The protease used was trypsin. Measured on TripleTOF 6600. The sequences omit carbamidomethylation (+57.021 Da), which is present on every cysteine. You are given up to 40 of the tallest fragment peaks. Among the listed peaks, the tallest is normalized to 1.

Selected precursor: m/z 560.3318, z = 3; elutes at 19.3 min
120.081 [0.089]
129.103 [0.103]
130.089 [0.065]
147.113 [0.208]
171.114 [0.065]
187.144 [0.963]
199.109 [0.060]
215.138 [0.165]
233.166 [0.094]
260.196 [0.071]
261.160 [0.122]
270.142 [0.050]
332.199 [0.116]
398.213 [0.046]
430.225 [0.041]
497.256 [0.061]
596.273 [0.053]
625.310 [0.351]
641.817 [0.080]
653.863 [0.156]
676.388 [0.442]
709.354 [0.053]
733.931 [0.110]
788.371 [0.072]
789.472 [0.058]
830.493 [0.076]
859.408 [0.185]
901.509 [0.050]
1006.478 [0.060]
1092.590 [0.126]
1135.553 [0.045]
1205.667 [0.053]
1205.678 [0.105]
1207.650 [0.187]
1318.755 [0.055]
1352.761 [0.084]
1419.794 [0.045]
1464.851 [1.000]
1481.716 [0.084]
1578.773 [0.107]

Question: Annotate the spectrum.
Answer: 147.11 -> y1; 260.20 -> y2; 187.14 -> y3++; 830.49 -> y7; 676.39 -> y11++; 1464.85 -> y12; 789.47 -> y13++; 215.14 -> b2; 1207.65 -> b10; 653.86 -> b11++; 1419.79 -> b12; 129.10 -> y1-H2O

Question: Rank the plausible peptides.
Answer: TLIVRHETQEVLIK, high, 99%
Another precursor seems to contribute: LFAYPDTHR, charge 2, m/z 560.28; its peaks: 261.16 -> b2; 332.20 -> b3; 788.37 -> y6; 859.41 -> y7; 1006.48 -> y8